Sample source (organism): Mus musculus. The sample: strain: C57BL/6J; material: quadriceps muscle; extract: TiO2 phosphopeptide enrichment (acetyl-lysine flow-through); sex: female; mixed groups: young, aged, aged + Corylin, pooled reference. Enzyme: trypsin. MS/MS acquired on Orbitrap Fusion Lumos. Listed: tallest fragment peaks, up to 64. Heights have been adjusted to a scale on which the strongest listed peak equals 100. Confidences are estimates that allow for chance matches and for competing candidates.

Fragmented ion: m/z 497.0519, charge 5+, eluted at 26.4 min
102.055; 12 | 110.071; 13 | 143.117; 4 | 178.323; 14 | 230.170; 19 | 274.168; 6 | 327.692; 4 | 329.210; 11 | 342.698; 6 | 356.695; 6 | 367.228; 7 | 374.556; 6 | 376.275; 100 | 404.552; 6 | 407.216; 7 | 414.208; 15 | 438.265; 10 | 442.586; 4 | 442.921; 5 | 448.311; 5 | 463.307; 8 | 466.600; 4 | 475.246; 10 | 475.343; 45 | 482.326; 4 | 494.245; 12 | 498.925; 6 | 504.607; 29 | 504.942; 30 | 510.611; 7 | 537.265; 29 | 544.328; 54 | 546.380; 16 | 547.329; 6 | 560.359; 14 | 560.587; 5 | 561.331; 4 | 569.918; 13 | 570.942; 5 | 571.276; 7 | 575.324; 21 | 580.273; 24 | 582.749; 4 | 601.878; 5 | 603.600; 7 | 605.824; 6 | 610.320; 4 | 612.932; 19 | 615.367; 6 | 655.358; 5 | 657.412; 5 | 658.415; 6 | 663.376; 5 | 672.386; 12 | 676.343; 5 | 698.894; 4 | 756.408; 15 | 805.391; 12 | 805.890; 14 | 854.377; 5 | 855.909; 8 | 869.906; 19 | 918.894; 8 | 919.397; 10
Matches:
  [+229.1629]-HAHHDLGRES[+79.9663]EEEVAVK[+229.1629] | firm, 99%
Mods: a TMT 6/10/11-plex tag on the N-terminus, phosphorylation on S10 and a TMT 6/10/11-plex tag on K17
Calculated monoisotopic mass: 2480.2215 Da
Precursor mass error: +0.7 ppm
Intensity explained: 47%
Peak assignments:
102.055; 12 Imm-E | 110.071; 13 Imm-H | 143.117; 4 none | 178.323; 14 none | 230.170; 19 whole tag | 274.168; 6 none | 327.692; 4 none | 329.210; 11 none | 342.698; 6 none | 356.695; 6 b(4) 2+ | 367.228; 7 b(1) | 374.556; 6 none | 376.275; 100 y(1) | 404.552; 6 none | 407.216; 7 none | 414.208; 15 b(5) 2+ | 438.265; 10 b(2) | 442.586; 4 none | 442.921; 5 none | 448.311; 5 none | 463.307; 8 none | 466.600; 4 none | 475.246; 10 none | 475.343; 45 y(2) | 482.326; 4 none | 494.245; 12 none | 498.925; 6 none | 504.607; 29 none | 504.942; 30 none | 510.611; 7 none | 537.265; 29 none | 544.328; 54 none | 546.380; 16 y(3) | 547.329; 6 a(3) | 560.359; 14 none | 560.587; 5 none | 561.331; 4 none | 569.918; 13 b(12) 3+ | 570.942; 5 none | 571.276; 7 none | 575.324; 21 b(3) | 580.273; 24 none | 582.749; 4 none | 601.878; 5 none | 603.600; 7 none | 605.824; 6 none | 610.320; 4 none | 612.932; 19 b(13) 3+ | 615.367; 6 none | 655.358; 5 none | 657.412; 5 none | 658.415; 6 none | 663.376; 5 none | 672.386; 12 none | 676.343; 5 b(10)-H3PO4 2+ | 698.894; 4 none | 756.408; 15 none | 805.391; 12 b(12)-H3PO4 2+ | 805.890; 14 b(12)-H3PO4 2+ M+1 | 854.377; 5 b(12) 2+ | 855.909; 8 none | 869.906; 19 b(13)-H3PO4 2+ | 918.894; 8 b(13) 2+ | 919.397; 10 b(13) 2+ M+1